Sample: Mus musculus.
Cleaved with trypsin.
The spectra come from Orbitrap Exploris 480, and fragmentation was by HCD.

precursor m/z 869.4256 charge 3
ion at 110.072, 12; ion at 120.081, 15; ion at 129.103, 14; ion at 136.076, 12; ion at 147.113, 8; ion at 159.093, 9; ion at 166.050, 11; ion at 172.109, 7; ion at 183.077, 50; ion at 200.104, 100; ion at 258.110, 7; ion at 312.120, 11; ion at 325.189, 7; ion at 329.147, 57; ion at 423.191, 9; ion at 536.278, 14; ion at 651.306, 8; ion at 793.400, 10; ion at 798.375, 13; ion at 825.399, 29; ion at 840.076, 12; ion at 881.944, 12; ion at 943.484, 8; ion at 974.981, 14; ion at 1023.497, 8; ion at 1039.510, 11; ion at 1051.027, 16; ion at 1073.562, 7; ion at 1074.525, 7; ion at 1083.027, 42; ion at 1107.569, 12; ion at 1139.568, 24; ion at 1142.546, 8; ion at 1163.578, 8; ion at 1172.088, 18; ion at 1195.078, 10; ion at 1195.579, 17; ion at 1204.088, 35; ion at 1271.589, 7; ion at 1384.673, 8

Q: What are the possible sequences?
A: AQELSEWIHQLESEKFDLM[+15.9949]EK
Assignment confidence: secure
Other possibilities: nothing close

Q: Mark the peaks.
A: 147.113 y1; 423.191 y3; 536.278 y4; 651.306 y5; 798.375 y6; 1142.546 y9; 1271.589 y10; 1384.673 y11; 825.399 y13(2+); 881.944 y14(2+); 974.981 y15(2+); 1039.510 y16(2+); 1083.027 y17(2+); 1139.568 y18(2+); 1204.088 y19(2+); 200.104 b2; 329.147 b3; 129.103 y1-18; 793.400 y13-64(2+); 1051.027 y17-64(2+); 1107.569 y18-64(2+); 1172.088 y19-64(2+); 1195.078 y19-18(2+); 1195.579 y19-17(2+); 183.077 b2-17; 312.120 b3-17; 172.109 a2; 258.110 internal QE; 110.072 H immonium; 120.081 F immonium; 159.093 W immonium

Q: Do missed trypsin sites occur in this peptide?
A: 1, C-terminal to K15.

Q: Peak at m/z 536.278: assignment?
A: The ion y4 accounts for m/z 536.278: the last 4 residues (LMEK), charge 1+.